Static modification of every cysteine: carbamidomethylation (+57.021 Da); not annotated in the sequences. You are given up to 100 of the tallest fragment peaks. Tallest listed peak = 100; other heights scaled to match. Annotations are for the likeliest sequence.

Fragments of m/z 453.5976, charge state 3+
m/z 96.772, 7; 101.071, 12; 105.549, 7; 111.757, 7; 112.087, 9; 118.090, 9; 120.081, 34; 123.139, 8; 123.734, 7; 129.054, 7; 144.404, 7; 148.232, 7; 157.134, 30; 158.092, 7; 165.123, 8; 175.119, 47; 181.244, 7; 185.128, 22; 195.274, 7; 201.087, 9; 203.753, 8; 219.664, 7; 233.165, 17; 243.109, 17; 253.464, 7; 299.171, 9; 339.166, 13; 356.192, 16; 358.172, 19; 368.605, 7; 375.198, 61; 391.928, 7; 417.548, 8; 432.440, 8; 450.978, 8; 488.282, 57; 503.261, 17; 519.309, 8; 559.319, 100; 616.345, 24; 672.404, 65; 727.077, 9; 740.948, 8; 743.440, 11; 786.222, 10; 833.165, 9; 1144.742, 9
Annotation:
175.12: y1 +R
375.20: y3 +AE
488.28: y4 +L
559.32: y5 +A
672.40: y6 +L
743.44: y7 +A
503.26: b4
616.35: b5 +L
158.09: y1-NH3
358.17: y3-NH3
233.17: a2
157.13: LA-CO internal
185.13: LA internal
201.09: AE internal
243.11: QN internal
299.17: NLA internal
356.19: LQN internal
101.07: imm(Q)
112.09: imm(R-NH3)
120.08: imm(F)
Call: FLQNLALALAER
Match confidence: 99%
Next best: n/a
Formula: C62H103N17O17; Calculated monoisotopic mass: 1357.7718 Da; Error: -0.6 ppm; Share of listed intensity explained: 73%; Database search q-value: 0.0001; Organism: Sparus aurata; Neutral mass: 1357.771 Da

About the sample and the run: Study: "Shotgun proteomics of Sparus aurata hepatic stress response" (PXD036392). Species of origin: Sparus aurata. The sample: material: liver; trial: overcrowding; time: 54 days. Protease for the digest: trypsin. Recorded on Q Exactive.